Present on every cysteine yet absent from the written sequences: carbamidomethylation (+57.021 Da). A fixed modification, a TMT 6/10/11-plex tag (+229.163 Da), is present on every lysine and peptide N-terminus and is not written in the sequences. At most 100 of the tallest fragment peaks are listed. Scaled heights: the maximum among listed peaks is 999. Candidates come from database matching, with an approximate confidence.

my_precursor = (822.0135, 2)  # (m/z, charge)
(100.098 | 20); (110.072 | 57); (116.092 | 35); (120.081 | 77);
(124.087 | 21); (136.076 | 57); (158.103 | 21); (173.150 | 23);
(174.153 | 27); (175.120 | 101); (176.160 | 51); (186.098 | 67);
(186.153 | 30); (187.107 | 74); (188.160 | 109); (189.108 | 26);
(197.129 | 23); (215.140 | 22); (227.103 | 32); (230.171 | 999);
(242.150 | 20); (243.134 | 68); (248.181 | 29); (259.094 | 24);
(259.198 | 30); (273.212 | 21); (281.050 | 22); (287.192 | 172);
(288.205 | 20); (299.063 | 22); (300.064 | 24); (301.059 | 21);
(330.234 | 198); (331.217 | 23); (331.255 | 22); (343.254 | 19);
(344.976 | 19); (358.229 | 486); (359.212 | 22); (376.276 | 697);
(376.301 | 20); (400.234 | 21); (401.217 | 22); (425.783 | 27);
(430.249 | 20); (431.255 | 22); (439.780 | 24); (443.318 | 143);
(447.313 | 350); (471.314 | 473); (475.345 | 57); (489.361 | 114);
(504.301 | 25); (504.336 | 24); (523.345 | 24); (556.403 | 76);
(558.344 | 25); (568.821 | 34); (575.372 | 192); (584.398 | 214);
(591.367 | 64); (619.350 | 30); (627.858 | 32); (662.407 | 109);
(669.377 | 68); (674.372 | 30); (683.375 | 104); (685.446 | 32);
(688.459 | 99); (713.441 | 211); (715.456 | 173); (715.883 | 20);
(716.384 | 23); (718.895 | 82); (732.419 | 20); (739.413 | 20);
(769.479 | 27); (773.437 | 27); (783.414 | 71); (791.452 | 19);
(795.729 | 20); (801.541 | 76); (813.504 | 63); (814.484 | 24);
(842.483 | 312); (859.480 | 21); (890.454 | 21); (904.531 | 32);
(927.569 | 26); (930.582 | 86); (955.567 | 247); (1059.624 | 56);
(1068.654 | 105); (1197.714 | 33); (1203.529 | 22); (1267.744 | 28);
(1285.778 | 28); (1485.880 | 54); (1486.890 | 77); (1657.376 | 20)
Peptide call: GALIEELLQAK
Chance of being right: 0.99
Modified residues: only the fixed ones
Formula: C69[13C]8H133N15[15N]2O21
Share of listed intensity explained: 67%
Labelled peaks: 215.14 internal IE-28 | 230.17 cleaved tag | 242.15 internal LQ | 243.13 internal IE | 259.09 internal EE | 259.20 a1 | 287.19 b1 | 330.23 a2 | 358.23 b2 | 376.28 y1 | 443.32 a3 | 447.31 y2 | 471.31 b3 | 556.40 a4 | 558.34 y3-17 | 575.37 y3 | 584.40 b4 | 685.45 a5 | 688.46 y4 | 713.44 b5 | 801.54 y5 | 813.50 precursor-17(2+) | 814.48 a6 | 842.48 b6 | 927.57 a7 | 930.58 y6 | 955.57 b7 | 1059.62 y7 | 1068.65 b8 | 1267.74 b10

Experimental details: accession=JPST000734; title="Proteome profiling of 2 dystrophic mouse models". The sample was prepared from Mus musculus. Enzyme: trypsin. Setup: Q Exactive, HCD.